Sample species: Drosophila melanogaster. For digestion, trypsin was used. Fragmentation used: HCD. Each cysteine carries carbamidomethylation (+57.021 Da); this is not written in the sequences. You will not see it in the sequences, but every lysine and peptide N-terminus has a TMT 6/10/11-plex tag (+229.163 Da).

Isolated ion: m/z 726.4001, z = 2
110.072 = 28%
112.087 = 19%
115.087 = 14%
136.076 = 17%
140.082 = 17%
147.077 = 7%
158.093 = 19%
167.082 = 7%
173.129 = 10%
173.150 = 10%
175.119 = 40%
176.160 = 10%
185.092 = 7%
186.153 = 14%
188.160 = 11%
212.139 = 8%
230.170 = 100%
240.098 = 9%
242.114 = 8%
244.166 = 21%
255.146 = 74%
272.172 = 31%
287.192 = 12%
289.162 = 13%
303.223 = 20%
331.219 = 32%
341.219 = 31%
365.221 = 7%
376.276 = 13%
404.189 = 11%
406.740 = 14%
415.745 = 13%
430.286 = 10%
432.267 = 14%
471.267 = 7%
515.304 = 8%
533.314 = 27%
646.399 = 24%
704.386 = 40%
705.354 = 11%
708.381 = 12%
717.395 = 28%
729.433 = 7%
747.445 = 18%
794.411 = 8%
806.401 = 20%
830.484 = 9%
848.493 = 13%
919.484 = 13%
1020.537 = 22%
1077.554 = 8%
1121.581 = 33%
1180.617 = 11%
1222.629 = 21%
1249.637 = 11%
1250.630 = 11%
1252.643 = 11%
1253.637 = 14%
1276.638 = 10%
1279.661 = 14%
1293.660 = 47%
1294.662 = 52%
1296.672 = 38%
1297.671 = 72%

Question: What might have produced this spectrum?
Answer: TTTITTASSSPR [confident, 99%]

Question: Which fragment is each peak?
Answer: {"112.087": "Imm-R-NH3", "158.093": "y1-NH3", "175.119": "y1", "230.170": "whole tag", "255.146": "y2-NH3", "272.172": "y2", "303.223": "a1", "331.219": "b1", "432.267": "b2", "515.304": "b3-H2O", "533.314": "b3", "646.399": "b4", "705.354": "y7", "717.395": "parent-H2O++", "729.433": "b5-H2O", "747.445": "b5", "806.401": "y8", "830.484": "b6-H2O", "848.493": "b6", "919.484": "y9", "1020.537": "y10", "1121.581": "y11", "1180.617": "b10"}

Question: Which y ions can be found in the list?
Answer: y1, y2, y7, y8, y9, y10 and y11.

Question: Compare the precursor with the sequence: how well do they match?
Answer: Theory gives m/z 726.3988; the error is then +1.8 ppm.